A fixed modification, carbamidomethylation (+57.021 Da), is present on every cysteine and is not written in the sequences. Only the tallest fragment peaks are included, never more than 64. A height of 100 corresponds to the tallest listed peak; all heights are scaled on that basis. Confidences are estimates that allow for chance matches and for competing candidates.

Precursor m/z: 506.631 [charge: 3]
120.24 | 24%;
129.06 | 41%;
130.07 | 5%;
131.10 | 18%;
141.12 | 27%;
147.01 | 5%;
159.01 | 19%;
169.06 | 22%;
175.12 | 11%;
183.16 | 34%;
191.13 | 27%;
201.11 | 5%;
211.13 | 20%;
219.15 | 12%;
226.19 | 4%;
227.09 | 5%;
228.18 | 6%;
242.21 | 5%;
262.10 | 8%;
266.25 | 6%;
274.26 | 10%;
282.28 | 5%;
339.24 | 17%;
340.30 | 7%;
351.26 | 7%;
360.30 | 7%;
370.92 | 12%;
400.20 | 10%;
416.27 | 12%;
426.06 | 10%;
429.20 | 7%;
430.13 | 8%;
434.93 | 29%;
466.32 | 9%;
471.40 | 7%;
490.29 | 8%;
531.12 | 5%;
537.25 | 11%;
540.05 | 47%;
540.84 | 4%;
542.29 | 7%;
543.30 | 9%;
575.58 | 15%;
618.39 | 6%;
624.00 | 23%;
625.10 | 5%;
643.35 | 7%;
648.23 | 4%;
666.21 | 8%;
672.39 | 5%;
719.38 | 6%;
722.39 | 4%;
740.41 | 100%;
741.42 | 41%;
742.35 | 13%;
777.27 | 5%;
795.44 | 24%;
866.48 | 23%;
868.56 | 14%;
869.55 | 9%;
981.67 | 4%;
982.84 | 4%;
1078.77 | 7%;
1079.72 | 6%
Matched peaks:
| m/z | ion |
|---|---|
| 131.10 | a2 |
| 141.12 | b2-H2O |
| 159.01 | b2 |
| 175.12 | y1 |
| 351.26 | b4-H2O |
| 370.92 | y7++ |
| 400.20 | y3 |
| 416.27 | y12+++ |
| 434.93 | y8++ |
| 471.40 | y4 |
| 537.25 | b6 |
| 540.05 | y10++ |
| 542.29 | y5 |
| 575.58 | y11++ |
| 624.00 | y12++ |
| 643.35 | y6 |
| 672.39 | b14++ |
| 722.39 | y7-H2O |
| 740.41 | y7 |
| 741.42 | y7 isotope |
| 868.56 | y8 |
| 869.55 | y8 isotope |
| 981.67 | y9 |
| 1078.77 | y10 |
| 1079.72 | y10 isotope |
Best match: SALPAPIKPTAAPQR, secure
Mods: none
Matched intensity: 51%
Backbone bonds with an ion: 12 of 14
Order not fixed by the main ion series: S1-A2, P13-Q14

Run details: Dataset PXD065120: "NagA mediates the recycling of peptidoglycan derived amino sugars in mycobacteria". Species: Mycolicibacterium smegmatis. The proteins underwent trypsin digestion. The instrument used was Orbitrap Fusion. The fragment scans are low resolution (about ±0.5 m/z).